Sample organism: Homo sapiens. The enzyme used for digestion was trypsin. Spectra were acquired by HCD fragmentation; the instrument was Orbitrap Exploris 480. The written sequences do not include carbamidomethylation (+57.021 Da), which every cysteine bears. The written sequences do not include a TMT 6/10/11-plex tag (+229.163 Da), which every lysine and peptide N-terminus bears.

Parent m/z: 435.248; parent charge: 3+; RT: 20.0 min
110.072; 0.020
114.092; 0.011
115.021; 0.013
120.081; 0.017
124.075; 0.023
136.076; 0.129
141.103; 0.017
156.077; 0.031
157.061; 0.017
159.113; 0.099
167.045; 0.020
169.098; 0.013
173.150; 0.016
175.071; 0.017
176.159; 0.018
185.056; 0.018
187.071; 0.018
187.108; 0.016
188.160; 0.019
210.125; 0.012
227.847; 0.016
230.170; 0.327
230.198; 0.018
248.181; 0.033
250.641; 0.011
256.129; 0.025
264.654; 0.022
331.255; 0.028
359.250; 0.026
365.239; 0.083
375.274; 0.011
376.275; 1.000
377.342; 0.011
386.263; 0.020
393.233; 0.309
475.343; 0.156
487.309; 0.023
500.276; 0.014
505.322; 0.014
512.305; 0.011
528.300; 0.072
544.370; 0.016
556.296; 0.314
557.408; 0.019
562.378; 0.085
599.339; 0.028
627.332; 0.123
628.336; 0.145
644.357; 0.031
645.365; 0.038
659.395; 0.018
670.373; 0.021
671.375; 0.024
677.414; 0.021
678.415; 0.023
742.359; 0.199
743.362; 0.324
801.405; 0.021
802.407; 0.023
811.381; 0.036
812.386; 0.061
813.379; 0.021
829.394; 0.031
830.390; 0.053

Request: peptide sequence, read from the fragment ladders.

From precursor m/z 435.248 and charge 3+, the neutral mass comes to 1302.722 Da.

y-ion series, C-terminus onward, starting at 19.018 (water plus a proton):
y1 376.275: +357.257 = K(+229.16)
y2 475.343: +99.068 = V
y3 562.378: +87.035 = S
Interval from the last y ion to the full peptide (MH+): 741.35 = an unassigned stretch

b ladder, read from the N-terminal end, beginning with a proton (1.007):
b1 393.233: +392.226 = Y with the terminal +229.16
b2 556.296: +163.063 = Y
b3 627.332: +71.036 = A
b4 742.359: +115.027 = D
b5 829.394: +87.035 = S
Spacing between the final b ion and MH+ minus water: 456.32 = a gap that may be K(+229.16) + V (this step gives no order)

The peptide in the match is YYADSVK, at 1302.723 Da by calculation.

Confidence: very strong
Peak assignments: 376.275: y1, 475.343: y2, 562.378: y3, 393.233: b1, 556.296: b2, 627.332: b3, 742.359: b4, 829.394: b5, 359.250: y1-NH3, 544.370: y3-H2O, 659.395: y4-H2O, 811.381: b5-H2O, 365.239: a1, 528.300: a2, 599.339: a3, 159.113: SV-CO internal, 169.098: SV-H2O internal, 187.071: AD internal, 187.108: SV internal, 136.076: imm. Y, 230.170: whole tag